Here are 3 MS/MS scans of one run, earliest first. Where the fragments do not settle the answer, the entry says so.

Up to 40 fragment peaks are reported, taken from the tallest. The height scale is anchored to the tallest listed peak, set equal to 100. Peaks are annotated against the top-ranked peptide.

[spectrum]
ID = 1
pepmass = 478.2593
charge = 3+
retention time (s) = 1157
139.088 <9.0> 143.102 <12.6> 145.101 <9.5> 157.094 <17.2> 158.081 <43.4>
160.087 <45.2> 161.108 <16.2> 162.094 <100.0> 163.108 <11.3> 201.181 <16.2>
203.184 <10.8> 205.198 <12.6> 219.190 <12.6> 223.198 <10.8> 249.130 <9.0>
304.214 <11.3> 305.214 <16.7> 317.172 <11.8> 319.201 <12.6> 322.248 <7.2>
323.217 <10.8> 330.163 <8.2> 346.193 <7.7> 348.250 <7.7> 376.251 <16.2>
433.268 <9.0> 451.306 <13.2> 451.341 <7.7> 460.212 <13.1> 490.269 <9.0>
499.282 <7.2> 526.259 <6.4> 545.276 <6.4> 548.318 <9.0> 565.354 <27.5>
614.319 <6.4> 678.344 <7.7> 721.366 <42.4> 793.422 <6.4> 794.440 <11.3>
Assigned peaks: 565.35 = y2 | 376.25 = b1 | 721.37 = b4 | 348.25 = a1 | 305.21 = whole tag
Call: (+304.21)-ATEDFNK(+304.21), probability 30% or another sequence or form, probability 70%

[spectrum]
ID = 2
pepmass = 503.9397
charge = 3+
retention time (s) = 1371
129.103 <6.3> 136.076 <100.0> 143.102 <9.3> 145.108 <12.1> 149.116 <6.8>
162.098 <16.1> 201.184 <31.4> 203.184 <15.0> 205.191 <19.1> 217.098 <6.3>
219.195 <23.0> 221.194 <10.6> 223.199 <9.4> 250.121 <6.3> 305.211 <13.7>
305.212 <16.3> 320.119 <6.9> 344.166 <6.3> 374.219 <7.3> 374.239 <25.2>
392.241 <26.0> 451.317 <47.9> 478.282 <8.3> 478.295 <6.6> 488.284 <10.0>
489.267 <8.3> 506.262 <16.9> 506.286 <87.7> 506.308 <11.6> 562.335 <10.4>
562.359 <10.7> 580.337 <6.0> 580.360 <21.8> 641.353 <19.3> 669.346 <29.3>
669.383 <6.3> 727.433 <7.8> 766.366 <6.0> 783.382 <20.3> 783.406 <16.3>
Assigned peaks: 451.32 = y1 | 580.36 = y2 | 727.43 = y3 | 392.24 = b1 | 506.29 = b2 | 669.35 = b3 | 783.41 = b4 | 562.36 = y2-H2O | 488.28 = b2-H2O | 489.27 = b2-NH3 | 766.37 = b4-NH3 | 478.30 = a2 | 641.35 = a3 | 136.08 = imm Y | 305.21 = whole tag
Call: (+304.21)-SNYNFEK(+304.21), probability 90%
Formula: C54[13C]14H104N16[15N]2O20

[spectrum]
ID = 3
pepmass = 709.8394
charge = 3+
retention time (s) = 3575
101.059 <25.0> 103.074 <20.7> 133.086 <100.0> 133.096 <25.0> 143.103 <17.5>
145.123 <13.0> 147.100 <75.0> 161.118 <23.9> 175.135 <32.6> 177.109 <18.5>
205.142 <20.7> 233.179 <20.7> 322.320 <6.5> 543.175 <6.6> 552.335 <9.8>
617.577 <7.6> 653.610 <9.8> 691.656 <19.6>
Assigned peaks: none
Call: unknown

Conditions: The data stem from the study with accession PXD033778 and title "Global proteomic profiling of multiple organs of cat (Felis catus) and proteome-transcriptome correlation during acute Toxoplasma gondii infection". Taxonomy: Felis catus. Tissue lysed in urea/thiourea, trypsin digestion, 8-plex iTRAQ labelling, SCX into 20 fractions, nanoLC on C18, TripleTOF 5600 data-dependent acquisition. Sample details: time: 7 days post-infection. The proteins were cleaved with trypsin. Mass spectrometer: TripleTOF 5600.